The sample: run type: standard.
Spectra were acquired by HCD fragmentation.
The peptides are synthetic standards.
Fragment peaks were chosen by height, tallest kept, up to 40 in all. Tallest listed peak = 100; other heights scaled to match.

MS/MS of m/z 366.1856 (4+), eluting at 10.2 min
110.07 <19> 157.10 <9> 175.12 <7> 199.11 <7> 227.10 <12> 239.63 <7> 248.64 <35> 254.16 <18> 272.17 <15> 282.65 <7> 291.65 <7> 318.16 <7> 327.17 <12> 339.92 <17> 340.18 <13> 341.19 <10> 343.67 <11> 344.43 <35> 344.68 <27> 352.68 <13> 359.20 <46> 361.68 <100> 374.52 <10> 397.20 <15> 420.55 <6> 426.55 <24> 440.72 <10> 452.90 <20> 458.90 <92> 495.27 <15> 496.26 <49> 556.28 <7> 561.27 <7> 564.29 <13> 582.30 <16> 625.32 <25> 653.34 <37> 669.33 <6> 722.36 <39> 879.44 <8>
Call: SPRPGSSAPEHSPR
Posterior probability: 99%
Other contenders: -
Modifications: none | Bonds covered: 11 of 13
Peak labels:
110.07 <19>(imm. H) 157.10 <9>(a2) 175.12 <7>(y1) 199.11 <7>(PE-CO internal) 227.10 <12>(PE internal) 239.63 <7>(y4-H2O++) 248.64 <35>(y4++) 254.16 <18>(y2-H2O) 272.17 <15>(y2) 282.65 <7>(b6-H2O++) 291.65 <7>(b6++) 318.16 <7>(?) 327.17 <12>(?) 339.92 <17>(?) 340.18 <13>(?) 341.19 <10>(b3) 343.67 <11>(?) 344.43 <35>(y13++++) 344.68 <27>(y13++++ isotope) 352.68 <13>(y6-H2O++) 359.20 <46>(y3) 361.68 <100>(y6++) 374.52 <10>(y11+++) 397.20 <15>(y7++) 420.55 <6>(?) 426.55 <24>(y12+++) 440.72 <10>(y8++) 452.90 <20>(?) 458.90 <92>(y13+++) 495.27 <15>(b5) 496.26 <49>(y4) 556.28 <7>(?) 561.27 <7>(y11++) 564.29 <13>(b6-H2O) 582.30 <16>(b6) 625.32 <25>(?) 653.34 <37>(?) 669.33 <6>(b7) 722.36 <39>(y6) 879.44 <8>(?)